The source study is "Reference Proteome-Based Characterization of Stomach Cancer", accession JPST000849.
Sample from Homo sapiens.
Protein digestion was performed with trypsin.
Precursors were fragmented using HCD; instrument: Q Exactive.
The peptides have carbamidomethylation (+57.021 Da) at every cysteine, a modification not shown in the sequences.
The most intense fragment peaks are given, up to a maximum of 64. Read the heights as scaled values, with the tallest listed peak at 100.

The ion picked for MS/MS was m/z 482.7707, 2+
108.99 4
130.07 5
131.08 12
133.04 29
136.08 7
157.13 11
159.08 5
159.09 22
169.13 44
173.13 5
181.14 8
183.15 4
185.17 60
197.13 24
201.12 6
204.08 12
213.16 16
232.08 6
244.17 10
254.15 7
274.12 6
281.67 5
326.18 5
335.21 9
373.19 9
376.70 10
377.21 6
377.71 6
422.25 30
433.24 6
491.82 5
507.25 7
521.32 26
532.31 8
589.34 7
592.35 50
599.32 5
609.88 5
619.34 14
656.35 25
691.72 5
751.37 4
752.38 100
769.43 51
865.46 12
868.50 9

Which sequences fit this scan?
VLCAVSGPR(+6)
Reliability: 0.99
Not ruled out: n/a

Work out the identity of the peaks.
{"133.04": "Imm-C(cam)", "181.14": "y1", "185.17": "a2", "204.08": "internal CA-CO", "213.16": "b2", "232.08": "internal CA", "274.12": "internal LC", "335.21": "y3", "373.19": "b3", "376.70": "y7++", "422.25": "y4", "433.24": "y8++", "521.32": "y5", "592.35": "y6", "752.38": "y7", "865.46": "y8"}

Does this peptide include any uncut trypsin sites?
No site was missed.

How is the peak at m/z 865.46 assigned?
m/z 865.46: y8, the last 8 residues (LCAVSGPR), charge 1+.

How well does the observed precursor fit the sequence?
Error +0.1 ppm vs. calculated m/z 482.7706.